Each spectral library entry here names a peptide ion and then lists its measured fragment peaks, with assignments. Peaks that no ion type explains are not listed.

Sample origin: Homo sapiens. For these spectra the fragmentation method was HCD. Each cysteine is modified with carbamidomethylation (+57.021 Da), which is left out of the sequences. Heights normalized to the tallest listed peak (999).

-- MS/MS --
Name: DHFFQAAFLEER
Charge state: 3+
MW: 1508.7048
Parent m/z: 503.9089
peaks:
120.0809 (605) (imm. F)
158.0925 (62) (y1-NH3)
175.1188 (235) (y1)
233.1644 (137) (int FL-CO)
253.0928 (282) (b2)
261.1592 (50) (int FL)
287.1342 (52) (y2-NH3)
304.1612 (378) (y2)
338.1467 (117) (b5²⁺)
373.6651 (61) (b6²⁺)
382.1495 (44) (b3-H2O)
400.1613 (447) (b3)
415.1937 (60) (y3-H2O)
433.2038 (502) (y3)
519.2357 (65) (a4)
546.2885 (665) (y4)
547.2283 (238) (b4)
675.2874 (360) (b5)
693.3560 (999) (y5)
718.3260 (50) (a6)
729.3013 (41) (b6-NH3)
746.3246 (456) (b6)
764.3926 (265) (y6)
800.3387 (51) (b7-NH3)
817.3596 (226) (b7)
835.4300 (130) (y7)
Estimated confidence: 0.99

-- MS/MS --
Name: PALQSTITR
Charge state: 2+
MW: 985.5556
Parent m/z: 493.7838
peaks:
141.1021 (553) (a2)
169.0970 (999) (b2)
175.1189 (136) (y1)
242.1498 (87) (int LQ)
259.1397 (31) (y2-NH3)
276.1674 (68) (y2)
282.1809 (291) (b3)
344.1937 (50) (y6-H2O²⁺)
389.2500 (55) (y3)
392.2278 (30) (b4-H2O)
410.2393 (107) (b4)
484.7813 (48) (p-H2O²⁺)
485.2760 (68) (p-NH3²⁺)
490.2984 (141) (y4)
577.3303 (779) (y5)
687.3796 (68) (y6-H2O)
688.3644 (138) (y6-NH3)
705.3878 (871) (y6)
801.4495 (56) (y7-NH3)
818.4717 (985) (y7)
872.4879 (49) (y8-NH3)
889.5091 (695) (y8)
Estimated confidence: 0.99

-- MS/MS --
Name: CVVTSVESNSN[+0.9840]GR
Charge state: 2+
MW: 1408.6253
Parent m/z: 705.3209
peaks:
201.1232 (66) (int VT)
232.1113 (98) (a2)
232.1401 (218) (y2)
260.1060 (624) (b2)
331.1801 (103) (a3)
359.1746 (107) (b3)
432.2271 (37) (a4)
434.1983 (42) (y4)
442.2112 (40) (b4-H2O)
460.2211 (91) (b4)
529.2429 (90) (b5-H2O)
547.2543 (48) (b5)
548.2423 (80) (y5)
628.3106 (51) (b6-H2O)
635.2738 (350) (y6)
746.3043 (67) (y7-H2O)
747.2963 (37) (y7-NH3)
764.3156 (652) (y7)
863.3841 (347) (y8)
932.4051 (50) (y9-H2O)
950.4158 (707) (y9)
1033.4502 (67) (y10-H2O)
1034.4352 (51) (y10-NH3)
1051.4636 (999) (y10)
1150.5375 (149) (y11)
Estimated confidence: 0.99